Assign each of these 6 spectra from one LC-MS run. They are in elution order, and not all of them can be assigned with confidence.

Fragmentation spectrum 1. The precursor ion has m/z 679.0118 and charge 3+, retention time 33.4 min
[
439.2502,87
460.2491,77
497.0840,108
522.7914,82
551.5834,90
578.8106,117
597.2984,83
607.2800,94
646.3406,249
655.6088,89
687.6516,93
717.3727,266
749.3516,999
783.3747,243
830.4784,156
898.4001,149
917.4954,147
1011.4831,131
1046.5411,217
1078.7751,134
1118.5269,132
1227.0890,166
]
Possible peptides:
#1 VPIVEPEIM[+15.9949]LDGEHGIDR, more likely than not
#2 VPIVEP[+15.9949]EIMLDGEHGIDR, less likely
Ions assigned for the first candidate:
[
439.2502,87 "unknown"
460.2491,77 "y4"
497.0840,108 "unknown"
522.7914,82 "unknown"
551.5834,90 "unknown"
578.8106,117 "unknown"
597.2984,83 "unknown"
607.2800,94 "unknown"
646.3406,249 "unknown"
655.6088,89 "unknown"
687.6516,93 "unknown"
717.3727,266 "unknown"
749.3516,999 "y13^2"
783.3747,243 "y7"
830.4784,156 "unknown"
898.4001,149 "y8"
917.4954,147 "unknown"
1011.4831,131 "y9"
1046.5411,217 "unknown"
1078.7751,134 "unknown"
1118.5269,132 "unknown"
1227.0890,166 "unknown"
]

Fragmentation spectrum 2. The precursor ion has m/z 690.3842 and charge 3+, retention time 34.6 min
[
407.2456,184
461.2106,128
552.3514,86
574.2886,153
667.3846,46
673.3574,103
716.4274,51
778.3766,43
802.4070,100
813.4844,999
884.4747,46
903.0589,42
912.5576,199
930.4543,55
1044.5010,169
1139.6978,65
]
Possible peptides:
#1 M[+15.9949]VDVLVEQNIVPGIK[+57.0215]VDK, about even
#2 M[+15.9949]VDVLVEQNIVPGIKVDK[+57.0215], less likely
Ions assigned for the first candidate:
[
407.2456,184 "y7^2"
461.2106,128 "b4"
552.3514,86 "int PGIK[+57.0215]V"
574.2886,153 "b5"
667.3846,46 "unknown"
673.3574,103 "b6"
716.4274,51 "y6"
778.3766,43 "unknown"
802.4070,100 "b7"
813.4844,999 "y7"
884.4747,46 "unknown"
903.0589,42 "unknown"
912.5576,199 "y8"
930.4543,55 "b8"
1044.5010,169 "b9"
1139.6978,65 "y10"
]

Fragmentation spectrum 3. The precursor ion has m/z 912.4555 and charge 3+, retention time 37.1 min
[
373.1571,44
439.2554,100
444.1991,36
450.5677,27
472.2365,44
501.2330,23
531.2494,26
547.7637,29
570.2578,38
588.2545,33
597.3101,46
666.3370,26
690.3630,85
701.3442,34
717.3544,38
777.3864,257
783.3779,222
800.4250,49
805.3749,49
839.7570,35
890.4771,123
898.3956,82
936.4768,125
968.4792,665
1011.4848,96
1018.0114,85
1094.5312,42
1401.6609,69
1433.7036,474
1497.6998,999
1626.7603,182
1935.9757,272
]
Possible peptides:
#1 ISQDSGLVPIVEPEIM[+15.9949]LDGEHGIDR, highly likely
#2 ISQDSGLVPIVEP[+15.9949]EIMLDGEHGIDR, less likely
Ions assigned for the first candidate:
[
373.1571,44 "unknown"
439.2554,100 "int PIVE"
444.1991,36 "unknown"
450.5677,27 "unknown"
472.2365,44 "unknown"
501.2330,23 "unknown"
531.2494,26 "b5"
547.7637,29 "unknown"
570.2578,38 "b6-18"
588.2545,33 "b6"
597.3101,46 "y5"
666.3370,26 "unknown"
690.3630,85 "unknown"
701.3442,34 "b7"
717.3544,38 "unknown"
777.3864,257 "unknown"
783.3779,222 "y7"
800.4250,49 "b8"
805.3749,49 "y14-17^2"
839.7570,35 "unknown"
890.4771,123 "unknown"
898.3956,82 "y8"
936.4768,125 "y17-64^2"
968.4792,665 "y17^2"
1011.4848,96 "y9"
1018.0114,85 "y18^2"
1094.5312,42 "y20-17^2"
1401.6609,69 "unknown"
1433.7036,474 "y13-64"
1497.6998,999 "y13"
1626.7603,182 "y14"
1935.9757,272 "y17"
]

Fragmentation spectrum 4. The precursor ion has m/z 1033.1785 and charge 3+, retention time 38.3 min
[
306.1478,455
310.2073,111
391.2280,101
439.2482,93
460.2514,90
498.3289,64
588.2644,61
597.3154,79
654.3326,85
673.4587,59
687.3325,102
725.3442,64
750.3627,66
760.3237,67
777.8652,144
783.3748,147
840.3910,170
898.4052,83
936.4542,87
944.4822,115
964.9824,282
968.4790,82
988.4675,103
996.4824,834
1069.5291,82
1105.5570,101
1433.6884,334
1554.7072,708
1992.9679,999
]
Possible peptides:
#1 YAAISQDSGLVPIVEPEIM[+15.9949]LDGEH[+57.0215]GIDR, less likely
#2 YAAISQDSGLVPIVEPE[+57.0215]IM[+15.9949]LDGEHGIDR, less likely
Ions assigned for the first candidate:
[
306.1478,455 "b3"
310.2073,111 "unknown"
391.2280,101 "unknown"
439.2482,93 "unknown"
460.2514,90 "y4"
498.3289,64 "unknown"
588.2644,61 "unknown"
597.3154,79 "unknown"
654.3326,85 "y5"
673.4587,59 "unknown"
687.3325,102 "unknown"
725.3442,64 "unknown"
750.3627,66 "unknown"
760.3237,67 "unknown"
777.8652,144 "y13^2"
783.3748,147 "y6"
840.3910,170 "y7"
898.4052,83 "unknown"
936.4542,87 "unknown"
944.4822,115 "unknown"
964.9824,282 "unknown"
968.4790,82 "unknown"
988.4675,103 "b10-18"
996.4824,834 "unknown"
1069.5291,82 "unknown"
1105.5570,101 "b11"
1433.6884,334 "unknown"
1554.7072,708 "unknown"
1992.9679,999 "y17"
]

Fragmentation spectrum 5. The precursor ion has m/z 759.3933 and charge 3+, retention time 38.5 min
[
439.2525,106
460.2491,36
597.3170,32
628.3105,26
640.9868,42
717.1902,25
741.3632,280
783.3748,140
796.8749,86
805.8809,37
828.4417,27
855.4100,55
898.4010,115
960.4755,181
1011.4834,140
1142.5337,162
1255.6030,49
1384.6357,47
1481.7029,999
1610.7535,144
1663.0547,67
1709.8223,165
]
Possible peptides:
#1 SGLVPIVEPEIMLDGEHGIDR, almost certain
Ions assigned:
[
439.2525,106 "int PIVE"
460.2491,36 "y4"
597.3170,32 "y5"
628.3105,26 "y11^2"
640.9868,42 "unknown"
717.1902,25 "unknown"
741.3632,280 "y13^2"
783.3748,140 "y7"
796.8749,86 "y14-18^2"
805.8809,37 "y14^2"
828.4417,27 "unknown"
855.4100,55 "y15^2"
898.4010,115 "y8"
960.4755,181 "y17^2"
1011.4834,140 "y9"
1142.5337,162 "y10"
1255.6030,49 "y11"
1384.6357,47 "y12"
1481.7029,999 "y13"
1610.7535,144 "y14"
1663.0547,67 "unknown"
1709.8223,165 "y15"
]

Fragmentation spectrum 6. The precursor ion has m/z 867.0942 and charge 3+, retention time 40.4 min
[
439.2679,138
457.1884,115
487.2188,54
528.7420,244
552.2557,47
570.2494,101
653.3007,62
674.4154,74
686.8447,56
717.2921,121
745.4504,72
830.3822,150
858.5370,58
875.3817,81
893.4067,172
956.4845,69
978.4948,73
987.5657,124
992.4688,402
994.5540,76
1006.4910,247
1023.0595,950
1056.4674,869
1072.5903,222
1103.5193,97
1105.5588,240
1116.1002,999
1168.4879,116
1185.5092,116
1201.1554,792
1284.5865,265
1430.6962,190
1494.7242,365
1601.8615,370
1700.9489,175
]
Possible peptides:
#1 YAAISQDSGLVPIVEPEIM[+15.9949]LDGEH, highly likely
Ions assigned:
[
439.2679,138 "unknown"
457.1884,115 "unknown"
487.2188,54 "unknown"
528.7420,244 "y9^2"
552.2557,47 "unknown"
570.2494,101 "unknown"
653.3007,62 "unknown"
674.4154,74 "unknown"
686.8447,56 "unknown"
717.2921,121 "y6"
745.4504,72 "unknown"
830.3822,150 "y7"
858.5370,58 "unknown"
875.3817,81 "unknown"
893.4067,172 "b9"
956.4845,69 "unknown"
978.4948,73 "a10"
987.5657,124 "unknown"
992.4688,402 "y9-64"
994.5540,76 "unknown"
1006.4910,247 "b10"
1023.0595,950 "unknown"
1056.4674,869 "y9"
1072.5903,222 "unknown"
1103.5193,97 "unknown"
1105.5588,240 "b11"
1116.1002,999 "unknown"
1168.4879,116 "unknown"
1185.5092,116 "y10"
1201.1554,792 "unknown"
1284.5865,265 "y11"
1430.6962,190 "unknown"
1494.7242,365 "y13"
1601.8615,370 "unknown"
1700.9489,175 "unknown"
]

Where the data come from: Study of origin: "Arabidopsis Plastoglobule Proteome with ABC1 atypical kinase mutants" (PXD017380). The sample was obtained from Arabidopsis thaliana. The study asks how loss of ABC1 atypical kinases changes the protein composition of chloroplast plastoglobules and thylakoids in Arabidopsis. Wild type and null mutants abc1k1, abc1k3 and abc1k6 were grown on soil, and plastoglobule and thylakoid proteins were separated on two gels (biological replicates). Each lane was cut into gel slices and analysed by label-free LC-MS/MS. Recorded for this sample: strain: Col-0; time: 2.5 weeks growth; medium: soil, 16 hour photoperiod. Peptides were generated by digestion with trypsin. These spectra were measured on Q Exactive.